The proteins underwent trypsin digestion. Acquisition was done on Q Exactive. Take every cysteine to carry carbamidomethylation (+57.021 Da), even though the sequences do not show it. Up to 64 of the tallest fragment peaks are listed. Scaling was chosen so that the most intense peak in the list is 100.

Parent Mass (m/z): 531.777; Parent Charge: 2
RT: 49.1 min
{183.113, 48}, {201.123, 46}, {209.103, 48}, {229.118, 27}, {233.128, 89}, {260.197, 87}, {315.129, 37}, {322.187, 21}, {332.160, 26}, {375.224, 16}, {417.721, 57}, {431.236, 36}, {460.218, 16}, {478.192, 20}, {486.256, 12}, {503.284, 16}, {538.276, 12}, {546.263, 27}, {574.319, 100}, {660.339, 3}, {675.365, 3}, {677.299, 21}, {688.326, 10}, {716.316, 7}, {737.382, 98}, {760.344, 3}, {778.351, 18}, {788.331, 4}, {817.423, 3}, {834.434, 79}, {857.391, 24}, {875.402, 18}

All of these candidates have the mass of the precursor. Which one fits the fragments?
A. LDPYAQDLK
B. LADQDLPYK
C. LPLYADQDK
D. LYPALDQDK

Candidate A, LDPYAQDLK. Tally of matched b and y ions: 9 for A, 0 for B, 0 for C and 0 for D.

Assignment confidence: 99%
Assignments: 260.197 y2 +LK, 375.224 y3 +D, 503.284 y4 +Q, 574.319 y5 +A, 737.382 y6 +Y, 834.434 y7 +P, 417.721 y7^2, 229.118 b2 +LD, 688.326 b6, 486.256 y4-NH3, 201.123 a2, 660.339 a6, 315.129 AQD internal, 332.160 PYA internal, 460.218 PYAQ internal, 478.192 YAQD internal
Apparently also in the isolation window: AHISFCPTMDQQR/3 at m/z 530.91, with 209.103 b2, 322.187 b3, 431.236 y3, 546.263 y4, 677.299 y5, 716.316 b6, 778.351 y6, 875.402 y7